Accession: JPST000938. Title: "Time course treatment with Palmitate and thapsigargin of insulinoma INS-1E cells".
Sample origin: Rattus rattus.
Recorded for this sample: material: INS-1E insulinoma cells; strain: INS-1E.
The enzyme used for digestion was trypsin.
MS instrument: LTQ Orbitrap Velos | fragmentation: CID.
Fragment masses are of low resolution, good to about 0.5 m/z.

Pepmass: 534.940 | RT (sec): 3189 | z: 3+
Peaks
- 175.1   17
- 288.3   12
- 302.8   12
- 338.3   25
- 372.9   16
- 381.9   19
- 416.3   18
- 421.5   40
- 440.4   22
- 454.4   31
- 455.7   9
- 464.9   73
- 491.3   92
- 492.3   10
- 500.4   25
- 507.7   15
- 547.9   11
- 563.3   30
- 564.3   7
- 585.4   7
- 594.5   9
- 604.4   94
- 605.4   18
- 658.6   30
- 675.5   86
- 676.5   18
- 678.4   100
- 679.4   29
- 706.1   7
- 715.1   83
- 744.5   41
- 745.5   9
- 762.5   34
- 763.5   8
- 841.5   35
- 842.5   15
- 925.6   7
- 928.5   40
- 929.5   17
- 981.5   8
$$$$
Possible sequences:
#1 (itraq8)-GELASYDM(ox)QLR	0.99
Formula: C61[13C]7H111N18[15N]O23S; Backbone bonds with an ion: 9 of 10; Residues the ladder does not order: G1-E2
Peak assignments:
y5	678.4
b3	604.4
b2	491.3
b4	675.5
b10^2	715.1
y7^2	464.9
b5-H2O	744.5
y6^2	421.5
y7	928.5
y6	841.5
b5	762.5
b6-H2O^2	454.4
y4	563.3
b9^2	658.6
y5 13C	679.4
y8^2	500.4
b4^2	338.3
b5^2	381.9
y3	416.3
b4 13C	676.5
b3 13C	605.4
y1	175.1
y7 13C	929.5
b5-H2O^2	372.9
y6 13C	842.5
y2	288.3
b3^2	302.8
y9-H2O^2	547.9
b2 13C	492.3
b8^2	594.5
b5-H2O 13C	745.5
y8-H2O	981.5
b5 13C	763.5
b8-H2O^2	585.4
b10-H2O^2	706.1
y4 13C	564.3
b6	925.6